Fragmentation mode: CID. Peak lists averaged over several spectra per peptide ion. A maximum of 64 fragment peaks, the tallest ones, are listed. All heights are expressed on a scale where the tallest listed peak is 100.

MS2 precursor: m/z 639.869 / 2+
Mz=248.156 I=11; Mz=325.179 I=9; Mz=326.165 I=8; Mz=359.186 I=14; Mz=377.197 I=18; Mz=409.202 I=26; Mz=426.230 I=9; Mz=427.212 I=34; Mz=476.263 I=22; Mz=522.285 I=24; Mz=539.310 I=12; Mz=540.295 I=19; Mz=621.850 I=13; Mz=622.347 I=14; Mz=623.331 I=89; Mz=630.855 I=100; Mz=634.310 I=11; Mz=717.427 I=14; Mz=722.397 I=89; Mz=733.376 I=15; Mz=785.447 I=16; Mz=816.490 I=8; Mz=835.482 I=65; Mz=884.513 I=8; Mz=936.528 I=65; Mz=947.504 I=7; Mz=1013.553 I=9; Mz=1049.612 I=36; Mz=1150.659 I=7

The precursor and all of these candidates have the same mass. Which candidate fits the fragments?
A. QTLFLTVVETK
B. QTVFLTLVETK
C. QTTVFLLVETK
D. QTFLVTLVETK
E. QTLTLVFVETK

Candidate E: QTLTLVFVETK.

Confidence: 0.99
Fragment assignments:
248.156 y2
377.197 y3
476.263 y4
623.331 y5
722.397 y6
835.482 y7
936.528 y8
1049.612 y9
1150.659 y10
359.186 y3-H2O
325.179 b3-H2O
326.165 b3-NH3
426.230 b4-H2O
427.212 b4-NH3
539.310 b5-H2O
540.295 b5-NH3
785.447 b7-H2O
884.513 b8-H2O
1013.553 b9-H2O
630.855 parent-H2O^2+